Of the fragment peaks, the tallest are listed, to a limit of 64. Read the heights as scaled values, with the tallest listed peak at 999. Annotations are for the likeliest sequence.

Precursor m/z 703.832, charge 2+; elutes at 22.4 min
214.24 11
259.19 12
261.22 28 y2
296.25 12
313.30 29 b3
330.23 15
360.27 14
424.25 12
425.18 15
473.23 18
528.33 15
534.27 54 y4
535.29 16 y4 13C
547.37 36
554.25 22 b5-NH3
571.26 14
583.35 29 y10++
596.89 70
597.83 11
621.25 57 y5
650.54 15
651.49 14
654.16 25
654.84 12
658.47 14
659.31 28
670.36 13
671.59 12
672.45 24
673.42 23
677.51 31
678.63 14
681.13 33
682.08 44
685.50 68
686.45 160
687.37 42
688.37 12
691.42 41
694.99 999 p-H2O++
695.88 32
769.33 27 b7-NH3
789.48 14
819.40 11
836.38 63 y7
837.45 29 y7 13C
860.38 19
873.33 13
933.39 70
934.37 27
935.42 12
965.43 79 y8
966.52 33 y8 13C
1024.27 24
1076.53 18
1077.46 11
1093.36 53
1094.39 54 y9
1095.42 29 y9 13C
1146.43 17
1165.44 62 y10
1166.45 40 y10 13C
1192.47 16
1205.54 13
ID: QIAEEQSSC(+71.04)VNK (fairly confident, 90%)
Chemical formula: C56H95N17O23S
Monoisotopic mass: 1405.6507 Da
Share of listed intensity explained: 57%
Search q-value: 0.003
Neutral mass: 1405.649 Da
Residues whose order the peaks leave open: Q1-I2, Q6-S7, C9-V10, N11-K12

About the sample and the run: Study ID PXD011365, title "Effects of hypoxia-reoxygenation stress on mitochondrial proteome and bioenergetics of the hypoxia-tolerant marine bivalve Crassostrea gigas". This one is from Magallana gigas. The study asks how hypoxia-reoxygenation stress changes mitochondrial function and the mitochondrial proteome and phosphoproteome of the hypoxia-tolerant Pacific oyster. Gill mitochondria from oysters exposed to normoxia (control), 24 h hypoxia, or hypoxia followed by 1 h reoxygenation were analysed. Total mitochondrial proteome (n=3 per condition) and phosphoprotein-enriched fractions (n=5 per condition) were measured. Experimental condition: material: gill mitochondria; extract: phosphoprotein-enriched mitochondrial proteins. Protein cleavage by trypsin. These are CID spectra. Fragment masses are of low resolution, good to about 0.5 m/z.